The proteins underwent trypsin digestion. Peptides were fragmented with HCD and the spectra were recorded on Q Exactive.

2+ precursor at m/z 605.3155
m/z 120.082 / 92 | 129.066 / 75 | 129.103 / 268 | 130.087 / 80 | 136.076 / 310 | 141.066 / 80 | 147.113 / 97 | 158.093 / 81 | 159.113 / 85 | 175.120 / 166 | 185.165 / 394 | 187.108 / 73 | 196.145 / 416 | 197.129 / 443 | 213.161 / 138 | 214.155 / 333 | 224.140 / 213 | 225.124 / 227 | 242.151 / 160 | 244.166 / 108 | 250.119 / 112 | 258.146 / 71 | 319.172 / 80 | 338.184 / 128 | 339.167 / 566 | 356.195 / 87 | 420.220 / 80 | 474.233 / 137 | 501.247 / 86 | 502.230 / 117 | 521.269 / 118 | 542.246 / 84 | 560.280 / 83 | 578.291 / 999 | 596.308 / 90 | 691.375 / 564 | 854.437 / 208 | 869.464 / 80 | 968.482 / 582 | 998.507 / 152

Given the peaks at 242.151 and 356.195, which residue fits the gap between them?
The gap is 114.044, which matches asparagine (N), residue mass 114.043.

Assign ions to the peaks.
* 175.120 = y1 +R
* 319.172 = y3 +SG
* 420.220 = y4 +T
* 521.269 = y5 +T
* 578.291 = y6 +G
* 691.375 = y7 +L
* 854.437 = y8 +Y
* 968.482 = y9 +N
* 242.151 = b2 +QL
* 356.195 = b3 +N
* 158.093 = y1-NH3
* 560.280 = y6-H2O
* 224.140 = b2-H2O
* 225.124 = b2-NH3
* 338.184 = b3-H2O
* 339.167 = b3-NH3
* 501.247 = b4-H2O
* 502.230 = b4-NH3
* 214.155 = a2
* 596.308 = precursor-H2O^2
* 136.076 = imm Y

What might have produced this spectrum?
QLNYLGTTSGR [0.99]